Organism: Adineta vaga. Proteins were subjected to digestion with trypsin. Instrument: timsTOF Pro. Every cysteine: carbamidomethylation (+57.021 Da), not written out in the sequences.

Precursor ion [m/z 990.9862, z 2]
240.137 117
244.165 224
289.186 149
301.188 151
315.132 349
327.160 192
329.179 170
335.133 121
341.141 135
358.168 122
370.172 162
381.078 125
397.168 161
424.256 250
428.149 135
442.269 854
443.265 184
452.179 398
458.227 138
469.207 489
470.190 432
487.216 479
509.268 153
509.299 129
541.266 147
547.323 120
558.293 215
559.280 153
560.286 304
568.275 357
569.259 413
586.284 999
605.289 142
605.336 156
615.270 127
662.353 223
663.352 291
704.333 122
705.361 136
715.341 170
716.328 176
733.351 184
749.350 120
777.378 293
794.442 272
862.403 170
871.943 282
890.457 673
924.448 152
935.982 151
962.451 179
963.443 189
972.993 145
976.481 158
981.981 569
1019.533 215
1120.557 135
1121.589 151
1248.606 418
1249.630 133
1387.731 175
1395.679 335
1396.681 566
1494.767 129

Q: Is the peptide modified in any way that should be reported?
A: Nope.

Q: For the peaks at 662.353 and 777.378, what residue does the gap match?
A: The step is 115.025; aspartate (D) has residue mass 115.027 and matches it.

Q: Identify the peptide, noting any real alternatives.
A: QGETAVFETKIDGYPTPK
Match confidence: very likely, 90%

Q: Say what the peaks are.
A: 244.165 -> y2 | 315.132 -> b3 | 424.256 -> y4-H2O | 442.269 -> y4 | 469.207 -> b5-H2O | 470.190 -> b5-NH3 | 487.216 -> b5 | 558.293 -> a6 | 568.275 -> b6-H2O | 569.259 -> b6-NH3 | 586.284 -> b6 | 605.336 -> y5 | 662.353 -> y6 | 705.361 -> a7 | 715.341 -> b7-H2O | 716.328 -> b7-NH3 | 733.351 -> b7 | 777.378 -> y7 | 862.403 -> b8 | 890.457 -> y8 | 963.443 -> b9 | 981.981 -> precursor-H2O^2 | 1494.767 -> y13

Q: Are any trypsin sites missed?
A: 1, on the C-terminal side of K10.

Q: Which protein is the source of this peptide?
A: Ig-like domain-containing protein (EDS130_LOCUS40038, A0A815Q749, Adineta ricciae), residues 12315 to 12332 (not unique: other genes encoding it, 26).

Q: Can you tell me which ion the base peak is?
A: m/z 586.284 is identified as b6, representing the first 6 residues (QGETAV), charge 1+.

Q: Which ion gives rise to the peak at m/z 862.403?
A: The peak at m/z 862.403 belongs to b8, i.e. the first 8 residues (QGETAVFE), charge 1+.